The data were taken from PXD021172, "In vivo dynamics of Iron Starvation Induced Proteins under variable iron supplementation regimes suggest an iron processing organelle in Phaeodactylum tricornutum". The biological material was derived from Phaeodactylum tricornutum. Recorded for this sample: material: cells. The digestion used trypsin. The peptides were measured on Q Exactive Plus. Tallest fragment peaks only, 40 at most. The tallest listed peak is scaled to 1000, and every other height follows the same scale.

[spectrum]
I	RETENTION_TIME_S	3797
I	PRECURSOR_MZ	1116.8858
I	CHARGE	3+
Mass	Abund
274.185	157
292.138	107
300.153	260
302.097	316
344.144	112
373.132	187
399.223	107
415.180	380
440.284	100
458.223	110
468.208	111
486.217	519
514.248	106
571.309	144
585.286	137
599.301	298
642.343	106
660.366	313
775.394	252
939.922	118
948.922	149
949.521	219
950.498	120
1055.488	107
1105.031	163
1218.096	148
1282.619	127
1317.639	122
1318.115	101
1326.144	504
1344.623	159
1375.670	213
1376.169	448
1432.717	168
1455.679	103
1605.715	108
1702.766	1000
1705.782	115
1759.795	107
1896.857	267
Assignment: ALDDALVSEGGIVLVH[Carbamidomethyl]PTC[Carbamidomethyl]GPTQADDISGEVR
Confidence: low
Observed mass: 3347.636 Da
Assignments:
- 274.185: y2
- 292.138: internal H[Carbamidomethyl]P
- 300.153: b3
- 302.097: internal DDA
- 344.144: internal LDD
- 399.223: internal DALV
- 415.180: b4
- 458.223: a5
- 468.208: b5-H2O
- 486.217: b5
- 571.309: a6
- 599.301: b6
- 660.366: y6
- 775.394: y7
- 939.922: y17-H2O++
- 948.922: y17++
- 1218.096: y23++
- 1282.619: y24++
- 1317.639: y25-NH3++
- 1326.144: y25++
- 1344.623: y13
- 1375.670: y26++
- 1376.169: y26++ isotope
- 1605.715: y15
- 1702.766: y16
- 1896.857: y17